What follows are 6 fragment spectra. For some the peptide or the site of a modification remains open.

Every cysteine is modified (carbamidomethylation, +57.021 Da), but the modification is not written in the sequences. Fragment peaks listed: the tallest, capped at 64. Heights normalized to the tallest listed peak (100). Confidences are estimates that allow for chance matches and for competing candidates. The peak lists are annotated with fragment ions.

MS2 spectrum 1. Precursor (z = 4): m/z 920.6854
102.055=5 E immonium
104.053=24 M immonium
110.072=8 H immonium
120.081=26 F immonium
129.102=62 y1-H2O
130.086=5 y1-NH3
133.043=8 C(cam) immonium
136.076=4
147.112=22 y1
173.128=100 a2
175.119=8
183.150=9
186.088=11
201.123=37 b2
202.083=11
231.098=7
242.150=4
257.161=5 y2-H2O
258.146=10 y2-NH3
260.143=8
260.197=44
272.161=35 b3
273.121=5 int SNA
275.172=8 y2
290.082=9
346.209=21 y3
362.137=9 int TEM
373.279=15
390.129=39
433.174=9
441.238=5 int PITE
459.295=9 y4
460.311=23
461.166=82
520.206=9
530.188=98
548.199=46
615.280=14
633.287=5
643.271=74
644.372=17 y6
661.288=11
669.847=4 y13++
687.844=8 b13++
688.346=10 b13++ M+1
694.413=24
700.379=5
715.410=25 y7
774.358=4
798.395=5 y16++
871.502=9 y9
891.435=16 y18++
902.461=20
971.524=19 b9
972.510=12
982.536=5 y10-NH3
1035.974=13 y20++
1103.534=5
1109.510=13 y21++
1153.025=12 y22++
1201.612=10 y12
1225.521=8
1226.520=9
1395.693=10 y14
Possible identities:
  SIAMKPITEMSNASFCESVEAGHSDQGVAGQIAQK as its M+1 isotope (0.95)
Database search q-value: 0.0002 | Taxon: Neurospora crassa | Observed mass: 3678.712 Da (M+1 peak)

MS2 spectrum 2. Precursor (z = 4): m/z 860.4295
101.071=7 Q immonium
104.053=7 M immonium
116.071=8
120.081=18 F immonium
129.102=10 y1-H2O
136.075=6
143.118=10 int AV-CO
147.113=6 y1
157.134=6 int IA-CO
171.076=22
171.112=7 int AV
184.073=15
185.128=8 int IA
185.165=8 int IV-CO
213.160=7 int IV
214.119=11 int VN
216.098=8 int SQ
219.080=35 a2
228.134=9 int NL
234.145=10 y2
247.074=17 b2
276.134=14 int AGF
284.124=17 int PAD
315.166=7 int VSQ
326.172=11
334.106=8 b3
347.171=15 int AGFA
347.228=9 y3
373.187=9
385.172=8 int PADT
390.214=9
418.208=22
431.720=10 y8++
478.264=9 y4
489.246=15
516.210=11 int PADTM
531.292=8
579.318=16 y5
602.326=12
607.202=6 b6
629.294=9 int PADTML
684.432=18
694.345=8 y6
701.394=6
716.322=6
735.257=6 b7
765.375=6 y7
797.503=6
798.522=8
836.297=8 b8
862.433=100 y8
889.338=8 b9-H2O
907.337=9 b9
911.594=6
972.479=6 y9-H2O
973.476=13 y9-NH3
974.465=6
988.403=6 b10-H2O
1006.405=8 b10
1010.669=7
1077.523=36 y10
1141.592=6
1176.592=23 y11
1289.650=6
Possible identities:
  DMSDSAQTAVNLGSGLIAGFAAAIVSQPADTMLSK as its M+1 isotope (0.90)
  DMSDSAQTAVN[Deamidated]LGSGLIAGFAAAIVSQPADTMLSK (0.05)
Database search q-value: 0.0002 | Taxon: Neurospora crassa | Observed mass: 3437.689 Da (M+1 peak)

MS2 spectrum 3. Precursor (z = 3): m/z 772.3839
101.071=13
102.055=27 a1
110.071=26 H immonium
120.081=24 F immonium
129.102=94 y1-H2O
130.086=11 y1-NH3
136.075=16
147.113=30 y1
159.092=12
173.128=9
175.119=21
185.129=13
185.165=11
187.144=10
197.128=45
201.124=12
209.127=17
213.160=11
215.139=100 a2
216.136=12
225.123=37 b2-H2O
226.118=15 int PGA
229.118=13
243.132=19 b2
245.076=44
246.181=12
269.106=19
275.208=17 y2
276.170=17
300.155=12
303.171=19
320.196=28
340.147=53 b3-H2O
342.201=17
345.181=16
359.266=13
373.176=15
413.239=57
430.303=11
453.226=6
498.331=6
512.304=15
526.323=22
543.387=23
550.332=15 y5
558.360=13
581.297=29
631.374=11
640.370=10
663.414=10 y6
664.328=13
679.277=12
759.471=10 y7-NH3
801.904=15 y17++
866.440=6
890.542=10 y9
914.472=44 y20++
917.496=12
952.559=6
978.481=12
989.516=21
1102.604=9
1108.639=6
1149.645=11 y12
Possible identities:
  EIDEPGAGSGHDASTGGLLGAFKK as its M+1 isotope (0.90)
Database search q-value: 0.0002 | Taxon: Neurospora crassa | Observed mass: 2314.130 Da (M+1 peak)

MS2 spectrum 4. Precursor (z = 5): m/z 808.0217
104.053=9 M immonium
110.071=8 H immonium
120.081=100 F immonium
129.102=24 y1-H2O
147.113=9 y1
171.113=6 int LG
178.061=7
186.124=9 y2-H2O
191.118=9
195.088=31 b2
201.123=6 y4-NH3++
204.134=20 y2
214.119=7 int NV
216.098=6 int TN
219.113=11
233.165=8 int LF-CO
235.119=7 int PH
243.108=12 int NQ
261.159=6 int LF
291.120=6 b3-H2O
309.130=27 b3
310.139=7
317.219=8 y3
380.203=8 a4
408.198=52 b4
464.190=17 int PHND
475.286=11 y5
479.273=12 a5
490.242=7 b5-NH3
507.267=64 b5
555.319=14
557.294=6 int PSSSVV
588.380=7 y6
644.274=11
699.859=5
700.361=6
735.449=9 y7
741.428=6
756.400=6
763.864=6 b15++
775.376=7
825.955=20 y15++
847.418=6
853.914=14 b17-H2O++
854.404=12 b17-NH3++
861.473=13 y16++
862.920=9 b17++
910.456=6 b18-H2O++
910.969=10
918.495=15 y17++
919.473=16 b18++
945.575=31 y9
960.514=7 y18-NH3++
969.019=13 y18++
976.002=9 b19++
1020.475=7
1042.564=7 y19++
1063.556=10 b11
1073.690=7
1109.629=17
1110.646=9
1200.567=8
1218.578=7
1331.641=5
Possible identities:
  GHNVVPSSSVVPHNDPTLLFTNAGMNQFKPIFLGTIGK as its M+2 isotope (0.98)
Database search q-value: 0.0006 | Taxon: Neurospora crassa | Observed mass: 4035.072 Da (M+2 peak)

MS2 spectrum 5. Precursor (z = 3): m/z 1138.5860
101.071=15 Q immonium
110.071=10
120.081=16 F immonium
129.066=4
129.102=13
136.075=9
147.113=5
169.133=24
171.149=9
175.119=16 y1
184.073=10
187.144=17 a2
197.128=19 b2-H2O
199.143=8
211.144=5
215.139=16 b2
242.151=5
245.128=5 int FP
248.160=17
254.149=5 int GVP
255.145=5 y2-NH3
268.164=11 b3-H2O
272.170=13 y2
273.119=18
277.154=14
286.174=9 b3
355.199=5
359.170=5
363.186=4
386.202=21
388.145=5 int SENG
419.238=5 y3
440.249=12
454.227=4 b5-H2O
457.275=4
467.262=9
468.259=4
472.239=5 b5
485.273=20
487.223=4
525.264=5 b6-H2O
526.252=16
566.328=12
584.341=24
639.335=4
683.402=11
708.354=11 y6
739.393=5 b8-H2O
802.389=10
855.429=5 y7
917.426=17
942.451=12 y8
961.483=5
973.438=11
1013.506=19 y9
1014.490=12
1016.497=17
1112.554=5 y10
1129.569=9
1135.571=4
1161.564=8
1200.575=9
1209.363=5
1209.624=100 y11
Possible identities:
  TLAADATLFELAQQLESENGVPVASFSTTFPR as its M+3 isotope (0.60)
  TLAADATLFELAQQLESEN[Deamidated]GVPVASFSTTFPR as its M+2 isotope (0.25)
Taxon: Neurospora crassa | Observed mass: 3412.736 Da (M+3 peak)

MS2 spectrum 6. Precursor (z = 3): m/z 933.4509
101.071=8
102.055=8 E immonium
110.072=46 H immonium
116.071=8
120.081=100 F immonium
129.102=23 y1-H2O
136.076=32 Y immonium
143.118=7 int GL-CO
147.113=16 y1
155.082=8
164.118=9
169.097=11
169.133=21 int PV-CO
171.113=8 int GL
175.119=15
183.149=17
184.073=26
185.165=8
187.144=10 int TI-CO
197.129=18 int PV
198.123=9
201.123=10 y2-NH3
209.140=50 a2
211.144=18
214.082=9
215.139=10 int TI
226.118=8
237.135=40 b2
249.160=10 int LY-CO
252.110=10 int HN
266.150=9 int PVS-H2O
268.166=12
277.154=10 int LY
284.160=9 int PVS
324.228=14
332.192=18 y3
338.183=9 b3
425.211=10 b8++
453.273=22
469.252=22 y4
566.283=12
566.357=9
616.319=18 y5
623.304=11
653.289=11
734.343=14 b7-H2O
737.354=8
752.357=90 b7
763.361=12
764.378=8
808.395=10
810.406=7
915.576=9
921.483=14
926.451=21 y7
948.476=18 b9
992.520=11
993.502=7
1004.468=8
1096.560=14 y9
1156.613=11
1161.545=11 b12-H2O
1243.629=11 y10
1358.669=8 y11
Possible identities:
  HVTIDGEPVSGSLFDFGLYFFHNAK as its M+1 isotope (0.60)
Observed mass: 2797.331 Da (M+1 peak)

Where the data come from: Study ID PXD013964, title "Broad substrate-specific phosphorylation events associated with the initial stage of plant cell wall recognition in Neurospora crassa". Sample: Neurospora crassa. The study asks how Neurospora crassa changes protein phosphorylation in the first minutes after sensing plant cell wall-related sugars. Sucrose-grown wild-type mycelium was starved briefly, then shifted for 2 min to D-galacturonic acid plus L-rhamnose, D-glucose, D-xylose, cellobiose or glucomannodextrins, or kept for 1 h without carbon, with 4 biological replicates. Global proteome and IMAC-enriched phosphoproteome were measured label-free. Conditions of this sample: strain: FGSC 2489; genotype: wild type; medium: Vogel's salts, pre-grown on 2% sucrose; treatment: glucomannodextrins; dose: 2 mM; time: 2 minute. Peptides were generated by digestion with trypsin. Data acquired on Q Exactive.